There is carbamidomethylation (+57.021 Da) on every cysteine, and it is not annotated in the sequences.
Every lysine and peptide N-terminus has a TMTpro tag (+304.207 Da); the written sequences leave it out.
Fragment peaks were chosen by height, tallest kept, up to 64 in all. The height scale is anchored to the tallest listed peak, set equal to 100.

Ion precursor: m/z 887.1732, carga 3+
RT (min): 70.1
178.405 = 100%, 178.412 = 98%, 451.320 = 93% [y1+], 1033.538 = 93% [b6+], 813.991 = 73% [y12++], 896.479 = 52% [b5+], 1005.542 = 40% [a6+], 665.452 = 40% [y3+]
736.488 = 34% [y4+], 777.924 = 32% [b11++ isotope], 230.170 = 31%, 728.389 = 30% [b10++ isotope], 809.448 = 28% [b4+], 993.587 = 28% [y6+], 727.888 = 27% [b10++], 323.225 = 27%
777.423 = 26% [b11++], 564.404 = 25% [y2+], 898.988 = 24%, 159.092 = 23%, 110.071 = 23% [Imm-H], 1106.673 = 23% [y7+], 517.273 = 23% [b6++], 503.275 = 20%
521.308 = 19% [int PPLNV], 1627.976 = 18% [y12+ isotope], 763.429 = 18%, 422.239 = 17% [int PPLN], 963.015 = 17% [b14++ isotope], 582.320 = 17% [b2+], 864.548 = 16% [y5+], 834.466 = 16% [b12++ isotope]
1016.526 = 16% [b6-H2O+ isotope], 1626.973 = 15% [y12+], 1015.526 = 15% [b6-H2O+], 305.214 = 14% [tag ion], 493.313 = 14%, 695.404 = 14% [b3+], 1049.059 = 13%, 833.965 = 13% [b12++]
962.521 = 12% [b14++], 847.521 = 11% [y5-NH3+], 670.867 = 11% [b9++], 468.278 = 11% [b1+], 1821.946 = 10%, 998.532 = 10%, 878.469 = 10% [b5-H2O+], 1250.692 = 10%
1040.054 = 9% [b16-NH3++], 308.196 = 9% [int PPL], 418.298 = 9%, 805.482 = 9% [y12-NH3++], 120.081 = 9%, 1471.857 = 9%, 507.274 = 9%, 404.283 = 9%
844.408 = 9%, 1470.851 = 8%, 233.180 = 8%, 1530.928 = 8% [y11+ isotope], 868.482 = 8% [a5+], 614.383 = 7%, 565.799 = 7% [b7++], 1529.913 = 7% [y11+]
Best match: YNLNSHPPLNVLEQATIK, probability 99%
Chemical formula: C108[13C]14H197N27[15N]4O34
Calculated mass: 2658.4990 Da
Precursor error: -0.5 ppm
Explained intensity: 68%
Bond coverage: 16 of 17
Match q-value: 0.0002
Observed mass: 2658.498 Da

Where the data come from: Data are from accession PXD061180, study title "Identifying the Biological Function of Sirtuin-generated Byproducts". organism=Homo sapiens. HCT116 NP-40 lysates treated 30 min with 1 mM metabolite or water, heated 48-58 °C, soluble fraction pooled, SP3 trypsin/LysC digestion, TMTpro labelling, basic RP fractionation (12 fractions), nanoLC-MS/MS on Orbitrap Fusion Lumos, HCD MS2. Digestion of the proteins employed trypsin. Precursors were fragmented using HCD; instrument: Orbitrap Fusion Lumos.